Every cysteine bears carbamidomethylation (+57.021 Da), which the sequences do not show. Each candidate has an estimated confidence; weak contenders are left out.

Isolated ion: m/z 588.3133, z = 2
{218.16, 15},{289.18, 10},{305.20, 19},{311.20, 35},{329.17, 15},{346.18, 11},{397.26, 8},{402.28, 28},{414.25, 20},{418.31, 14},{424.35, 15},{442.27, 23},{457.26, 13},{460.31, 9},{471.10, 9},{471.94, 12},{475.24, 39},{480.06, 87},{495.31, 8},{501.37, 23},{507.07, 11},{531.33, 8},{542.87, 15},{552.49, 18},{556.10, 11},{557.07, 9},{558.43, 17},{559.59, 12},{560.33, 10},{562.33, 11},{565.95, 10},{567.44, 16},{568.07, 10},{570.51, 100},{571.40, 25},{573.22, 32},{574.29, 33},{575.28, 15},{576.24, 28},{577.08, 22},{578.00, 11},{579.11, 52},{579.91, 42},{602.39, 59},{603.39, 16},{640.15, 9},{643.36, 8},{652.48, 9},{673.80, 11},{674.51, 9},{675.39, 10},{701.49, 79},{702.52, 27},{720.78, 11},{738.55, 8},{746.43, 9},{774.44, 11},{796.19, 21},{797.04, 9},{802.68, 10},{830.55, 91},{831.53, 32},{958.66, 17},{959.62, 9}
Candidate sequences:
#1 GCKEVTVLNR	high
Modified residues: only the fixed ones
Calculated mass: 1174.6128 Da
Precursor mass error: -0.7 ppm
Intensity explained: 50%
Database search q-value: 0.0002
Protein's organism: Chlamydomonas reinhardtii
Precursor neutral mass: 1174.612 Da
Order not shown by the fragments: G1-C2, N9-R10
Annotated peaks:
ion	m/z
b2+	218.16
y2+	289.18
b3-NH3+	329.17
b3+	346.18
y3+	402.28
b4-H2O+	457.26
b4+	475.24
y8++	480.06
y4+	501.37
b5+	574.29
b5+ iso1	575.28
prec-H2O++	579.11
y5+	602.39
y5+ iso1	603.39
b6+	675.39
y6+	701.49
y6+ iso1	702.52
b7+	774.44
y7+	830.55
y7+ iso1	831.53
y8+	958.66
y8+ iso1	959.62

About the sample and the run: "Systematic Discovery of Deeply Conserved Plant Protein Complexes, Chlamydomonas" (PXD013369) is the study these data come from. Origin (species): Chlamydomonas reinhardtii. Sample conditions: run type: fraction series; strain: UTEX 2337 (cell wall-less); material: whole cells; extract: nuclear extract (CelLytic PN kit); method: size exclusion fractionation (BioSep-SEC-s4000), Orbitrap Fusion; fraction: 27. Proteins were subjected to digestion with trypsin. MS2 resolution: low (0.5 m/z tolerance).